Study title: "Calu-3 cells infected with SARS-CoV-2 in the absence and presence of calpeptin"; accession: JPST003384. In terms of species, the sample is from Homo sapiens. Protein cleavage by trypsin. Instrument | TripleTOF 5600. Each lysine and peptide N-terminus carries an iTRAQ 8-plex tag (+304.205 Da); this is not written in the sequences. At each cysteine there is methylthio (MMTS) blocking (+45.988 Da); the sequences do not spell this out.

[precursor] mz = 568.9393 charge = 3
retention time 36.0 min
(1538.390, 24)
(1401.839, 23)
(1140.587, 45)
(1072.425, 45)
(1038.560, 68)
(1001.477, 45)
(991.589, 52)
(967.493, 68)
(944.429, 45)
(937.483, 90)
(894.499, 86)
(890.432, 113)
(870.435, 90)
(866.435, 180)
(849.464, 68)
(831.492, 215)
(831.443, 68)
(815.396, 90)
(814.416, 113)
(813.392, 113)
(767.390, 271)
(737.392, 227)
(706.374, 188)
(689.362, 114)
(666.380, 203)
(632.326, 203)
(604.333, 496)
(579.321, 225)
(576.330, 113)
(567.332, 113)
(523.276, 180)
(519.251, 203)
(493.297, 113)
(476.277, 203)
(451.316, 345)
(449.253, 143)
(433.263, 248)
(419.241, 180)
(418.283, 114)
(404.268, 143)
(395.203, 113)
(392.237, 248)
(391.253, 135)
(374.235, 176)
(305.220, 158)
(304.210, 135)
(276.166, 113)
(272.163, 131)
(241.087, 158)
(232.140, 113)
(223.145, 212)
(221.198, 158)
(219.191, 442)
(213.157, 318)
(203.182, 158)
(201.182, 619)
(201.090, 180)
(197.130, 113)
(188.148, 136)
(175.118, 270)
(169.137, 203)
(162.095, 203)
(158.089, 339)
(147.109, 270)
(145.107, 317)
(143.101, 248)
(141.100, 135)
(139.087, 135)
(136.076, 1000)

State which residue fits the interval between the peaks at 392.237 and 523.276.
With a residue mass of 131.040, methionine (M) matches the gap of 131.039.

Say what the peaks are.
| m/z | ion |
|---|---|
| 136.076 | immonium Y |
| 175.118 | y1 |
| 276.166 | y2 |
| 392.237 | b1 |
| 519.251 | y4 |
| 523.276 | b2 |
| 632.326 | y5 |
| 815.396 | b4 |
| 890.432 | y7 |
| 944.429 | b5 |

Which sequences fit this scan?
SMYEEEINETR
Estimated probability: 0.99

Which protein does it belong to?
Lamin-B1 (LMNB1, P20700), residues 210 to 220.

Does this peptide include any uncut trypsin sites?
Zero.